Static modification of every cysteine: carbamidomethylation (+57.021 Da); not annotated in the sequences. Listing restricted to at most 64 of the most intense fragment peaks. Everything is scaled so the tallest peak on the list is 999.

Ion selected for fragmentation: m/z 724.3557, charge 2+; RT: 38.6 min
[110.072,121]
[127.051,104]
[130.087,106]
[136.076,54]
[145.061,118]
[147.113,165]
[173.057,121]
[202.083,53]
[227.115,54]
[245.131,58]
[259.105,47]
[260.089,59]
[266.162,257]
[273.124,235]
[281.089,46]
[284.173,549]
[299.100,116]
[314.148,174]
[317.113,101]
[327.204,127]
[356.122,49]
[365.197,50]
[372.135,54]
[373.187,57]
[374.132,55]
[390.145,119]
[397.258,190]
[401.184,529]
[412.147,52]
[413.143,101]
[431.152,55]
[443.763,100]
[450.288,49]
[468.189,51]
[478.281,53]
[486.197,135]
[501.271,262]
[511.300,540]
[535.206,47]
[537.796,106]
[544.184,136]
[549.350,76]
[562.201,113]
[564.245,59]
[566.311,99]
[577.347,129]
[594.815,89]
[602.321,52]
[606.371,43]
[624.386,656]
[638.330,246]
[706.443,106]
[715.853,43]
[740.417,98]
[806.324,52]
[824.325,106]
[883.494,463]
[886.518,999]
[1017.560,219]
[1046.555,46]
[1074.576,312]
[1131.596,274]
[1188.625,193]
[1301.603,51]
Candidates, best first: {"GDSGGGMYVINLHK": "very high"}
Modifications: none
Molecular formula: C62H98N18O20S
Calculated mass: 1446.6925 Da
Error: +3.0 ppm
Explained intensity: 69%
Backbone bonds with an ion: 11 of 13
Species: Homo sapiens
Observed mass: 1446.697 Da
Ion assignments: y1 (147.113) | y2 (284.173) | y3 (397.258) | y4 (511.300) | y5 (624.386) | y7 (886.518) | y7²⁺ (443.763) | y8 (1017.560) | y9 (1074.576) | y9²⁺ (537.796) | y10 (1131.596) | y10²⁺ (566.311) | y11 (1188.625) | y11²⁺ (594.815) | y12²⁺ (638.330) | b2 (173.057) | b3 (260.089) | b4 (317.113) | b5 (374.132) | b6 (431.152) | b7 (562.201) | b9 (824.325) | b13 (1301.603) | y1-NH3 (130.087) | y2-H2O (266.162) | b4-H2O (299.100) | b5-H2O (356.122) | b6-H2O (413.143) | b7-H2O (544.184) | b9-H2O (806.324) | a2 (145.061) | int. SGG (202.083) | int. SGGG (259.105) | int. VIN (327.204) | int. NLH (365.197) | int. INLH (478.281) | H immonium (110.072) | Y immonium (136.076)

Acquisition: Organism(s): Homo sapiens. Peptide fragmentation: HCD.